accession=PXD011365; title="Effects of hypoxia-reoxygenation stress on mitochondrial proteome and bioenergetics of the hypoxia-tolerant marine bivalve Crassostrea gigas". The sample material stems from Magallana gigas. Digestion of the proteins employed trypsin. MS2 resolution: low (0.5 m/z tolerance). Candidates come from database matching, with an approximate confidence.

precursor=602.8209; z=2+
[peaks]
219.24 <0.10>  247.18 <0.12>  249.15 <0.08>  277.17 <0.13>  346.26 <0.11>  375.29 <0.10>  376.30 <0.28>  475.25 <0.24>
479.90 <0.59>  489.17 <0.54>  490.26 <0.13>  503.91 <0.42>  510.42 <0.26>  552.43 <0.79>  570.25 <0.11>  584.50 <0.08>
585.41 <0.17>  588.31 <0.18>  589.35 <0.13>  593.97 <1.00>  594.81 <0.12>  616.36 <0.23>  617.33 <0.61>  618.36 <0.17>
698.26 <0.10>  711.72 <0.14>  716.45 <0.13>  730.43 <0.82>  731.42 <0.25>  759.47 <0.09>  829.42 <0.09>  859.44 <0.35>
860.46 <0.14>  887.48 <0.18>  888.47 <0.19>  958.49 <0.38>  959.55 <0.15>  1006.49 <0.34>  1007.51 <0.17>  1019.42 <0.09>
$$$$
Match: TPFELQLNSR
Confidence in the match: almost certain, 99%
Mods: none | Molecular formula: C53H85N15O17 | Explained intensity: 67% | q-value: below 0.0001 | Neutral mass: 1203.627 Da | Order not fixed by the main ion series: N8-R10
Peak assignments: 376.30 = y3, 489.17 = y4, 617.33 = y5, 730.43 = y6, 859.44 = y7, 1006.49 = y8, 503.91 = y8^2, 552.43 = y9^2, 346.26 = b3, 475.25 = b4, 588.31 = b5, 716.45 = b6, 829.42 = b7, 570.25 = b5-18, 698.26 = b6-18, 593.97 = p-18^2, 490.26 = y4 iso1, 618.36 = y5 iso1, 731.42 = y6 iso1, 860.46 = y7 iso1, 1007.51 = y8 iso1